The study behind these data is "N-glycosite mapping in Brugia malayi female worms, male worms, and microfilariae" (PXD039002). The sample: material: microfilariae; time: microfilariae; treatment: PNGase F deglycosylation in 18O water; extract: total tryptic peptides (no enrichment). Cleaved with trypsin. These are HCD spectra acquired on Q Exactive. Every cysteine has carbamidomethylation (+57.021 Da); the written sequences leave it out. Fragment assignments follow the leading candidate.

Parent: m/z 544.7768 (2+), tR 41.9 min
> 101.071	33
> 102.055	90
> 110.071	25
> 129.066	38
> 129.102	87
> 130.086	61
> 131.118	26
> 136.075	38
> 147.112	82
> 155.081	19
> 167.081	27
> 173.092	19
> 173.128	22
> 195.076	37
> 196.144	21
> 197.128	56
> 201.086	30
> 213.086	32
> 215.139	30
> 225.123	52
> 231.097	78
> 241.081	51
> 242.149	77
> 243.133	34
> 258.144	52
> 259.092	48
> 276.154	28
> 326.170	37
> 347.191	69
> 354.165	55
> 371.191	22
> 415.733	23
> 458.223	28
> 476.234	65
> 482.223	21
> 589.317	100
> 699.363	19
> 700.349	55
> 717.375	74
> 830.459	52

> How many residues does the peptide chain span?
Number of residues: 9.

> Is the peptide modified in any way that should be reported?
No, none.

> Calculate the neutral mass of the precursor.
Subtract 1.00728 from the m/z and multiply the result by 2: 1087.539 Da.

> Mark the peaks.
147.11  y1 +K
276.15  y2 +E
347.19  y3 +A
476.23  y4 +E
589.32  y5 +L
717.38  y6 +Q
830.46  y7 +I
415.73  y7²⁺
259.09  b2 +EE
129.10  y1-H2O
130.09  y1-NH3
258.14  y2-H2O
458.22  y4-H2O
699.36  y6-H2O
700.35  y6-NH3
241.08  b2-H2O
354.17  b3-H2O
482.22  b4-H2O
102.06  a1
231.10  a2
173.09  internal EA-CO
201.09  internal EA
215.14  internal EI-CO
225.12  internal EI-H2O
242.15  internal IQ
243.13  internal EI
371.19  internal EIQ
101.07  Q immonium

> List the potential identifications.
1. EEIQLEAEK | very strong, 99%

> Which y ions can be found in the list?
y1, y2, y3, y4, y5, y6 and y7.

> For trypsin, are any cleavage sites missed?
No site was missed.

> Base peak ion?
m/z 589.317 is due to y5, that is, the last 5 residues (LEAEK), charge 1+.

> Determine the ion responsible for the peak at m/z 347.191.
The identity of the m/z 347.191 peak is y3: the last 3 residues (AEK), charge 1+.